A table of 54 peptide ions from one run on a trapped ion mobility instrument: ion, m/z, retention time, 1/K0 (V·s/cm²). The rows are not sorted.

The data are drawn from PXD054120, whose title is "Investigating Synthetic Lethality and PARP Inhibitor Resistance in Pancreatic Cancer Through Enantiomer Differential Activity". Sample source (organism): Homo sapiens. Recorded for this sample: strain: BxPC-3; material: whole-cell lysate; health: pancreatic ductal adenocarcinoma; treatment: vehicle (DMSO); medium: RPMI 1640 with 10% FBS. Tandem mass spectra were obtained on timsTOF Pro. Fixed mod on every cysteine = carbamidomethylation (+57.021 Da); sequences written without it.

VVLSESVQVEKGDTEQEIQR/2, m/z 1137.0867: 27.9 min, 1/K0 1.251
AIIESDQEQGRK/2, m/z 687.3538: 13.7 min, 1/K0 0.978
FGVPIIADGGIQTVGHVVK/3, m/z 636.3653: 42.6 min, 1/K0 0.989
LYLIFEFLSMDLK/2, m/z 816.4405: 59.0 min, 1/K0 1.069
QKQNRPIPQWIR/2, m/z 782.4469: 22.1 min, 1/K0 1.034
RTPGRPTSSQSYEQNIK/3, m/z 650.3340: 14.7 min, 1/K0 0.886
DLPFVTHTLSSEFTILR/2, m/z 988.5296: 53.4 min, 1/K0 1.225
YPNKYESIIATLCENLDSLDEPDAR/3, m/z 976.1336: 53.7 min, 1/K0 1.026
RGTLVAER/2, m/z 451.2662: 11.9 min, 1/K0 0.803
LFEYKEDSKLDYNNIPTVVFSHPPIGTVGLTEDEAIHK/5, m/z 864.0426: 45.3 min, 1/K0 1.097
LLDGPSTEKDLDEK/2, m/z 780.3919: 23.1 min, 1/K0 1.066
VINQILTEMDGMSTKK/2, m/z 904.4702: 37.0 min, 1/K0 1.158
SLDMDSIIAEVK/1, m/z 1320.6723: 45.8 min, 1/K0 1.176
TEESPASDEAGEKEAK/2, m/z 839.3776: 12.5 min, 1/K0 1.040
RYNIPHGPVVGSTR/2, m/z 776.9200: 20.8 min, 1/K0 1.017
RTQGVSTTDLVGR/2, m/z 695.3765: 20.1 min, 1/K0 0.975
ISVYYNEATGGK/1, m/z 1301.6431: 25.0 min, 1/K0 1.252
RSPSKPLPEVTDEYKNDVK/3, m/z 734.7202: 21.2 min, 1/K0 0.983
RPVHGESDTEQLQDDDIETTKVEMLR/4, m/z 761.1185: 29.2 min, 1/K0 0.988
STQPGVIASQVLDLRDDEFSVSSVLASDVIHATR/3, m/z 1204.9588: 56.9 min, 1/K0 1.346
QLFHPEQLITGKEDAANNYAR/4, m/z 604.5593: 32.9 min, 1/K0 0.889
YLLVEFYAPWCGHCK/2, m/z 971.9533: 44.9 min, 1/K0 1.219
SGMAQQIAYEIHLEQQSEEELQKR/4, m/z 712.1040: 40.8 min, 1/K0 0.930
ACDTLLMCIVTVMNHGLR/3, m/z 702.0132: 58.3 min, 1/K0 0.954
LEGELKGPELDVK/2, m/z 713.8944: 28.2 min, 1/K0 1.029
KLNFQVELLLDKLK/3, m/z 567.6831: 44.4 min, 1/K0 0.856
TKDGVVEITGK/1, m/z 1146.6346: 17.3 min, 1/K0 1.155
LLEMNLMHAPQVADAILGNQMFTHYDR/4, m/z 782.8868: 52.6 min, 1/K0 1.027
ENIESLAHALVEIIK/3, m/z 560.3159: 55.6 min, 1/K0 0.834
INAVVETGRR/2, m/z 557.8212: 15.0 min, 1/K0 0.895
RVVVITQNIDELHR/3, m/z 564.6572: 26.7 min, 1/K0 0.847
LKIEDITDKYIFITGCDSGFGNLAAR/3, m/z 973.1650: 48.9 min, 1/K0 1.031
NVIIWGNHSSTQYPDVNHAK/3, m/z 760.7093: 27.5 min, 1/K0 0.944
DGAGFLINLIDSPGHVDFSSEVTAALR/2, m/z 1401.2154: 58.9 min, 1/K0 1.371
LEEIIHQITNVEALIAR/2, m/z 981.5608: 50.8 min, 1/K0 1.186
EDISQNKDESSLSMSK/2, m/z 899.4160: 16.8 min, 1/K0 1.089
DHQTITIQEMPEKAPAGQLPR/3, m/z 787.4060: 30.3 min, 1/K0 0.915
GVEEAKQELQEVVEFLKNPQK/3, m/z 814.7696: 49.0 min, 1/K0 1.044
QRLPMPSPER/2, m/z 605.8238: 20.9 min, 1/K0 0.914
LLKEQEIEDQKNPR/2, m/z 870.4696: 17.1 min, 1/K0 1.114
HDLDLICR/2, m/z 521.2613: 24.7 min, 1/K0 0.854
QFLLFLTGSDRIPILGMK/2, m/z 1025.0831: 56.5 min, 1/K0 1.261
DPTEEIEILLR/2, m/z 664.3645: 51.6 min, 1/K0 0.951
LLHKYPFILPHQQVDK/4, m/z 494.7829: 27.2 min, 1/K0 0.791
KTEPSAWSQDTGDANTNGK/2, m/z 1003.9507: 17.4 min, 1/K0 1.131
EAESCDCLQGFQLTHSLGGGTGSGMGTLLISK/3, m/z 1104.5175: 58.0 min, 1/K0 1.090
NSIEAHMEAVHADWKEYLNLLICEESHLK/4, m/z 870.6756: 50.8 min, 1/K0 1.060
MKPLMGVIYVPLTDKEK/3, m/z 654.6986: 39.0 min, 1/K0 0.971
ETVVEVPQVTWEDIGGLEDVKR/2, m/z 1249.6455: 47.4 min, 1/K0 1.280
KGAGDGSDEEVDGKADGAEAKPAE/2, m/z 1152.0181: 15.2 min, 1/K0 1.153
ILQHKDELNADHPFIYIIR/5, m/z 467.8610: 35.0 min, 1/K0 0.808
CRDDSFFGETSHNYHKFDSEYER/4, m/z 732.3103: 26.5 min, 1/K0 0.951
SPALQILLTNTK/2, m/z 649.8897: 39.8 min, 1/K0 0.983
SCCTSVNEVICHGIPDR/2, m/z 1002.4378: 29.9 min, 1/K0 1.156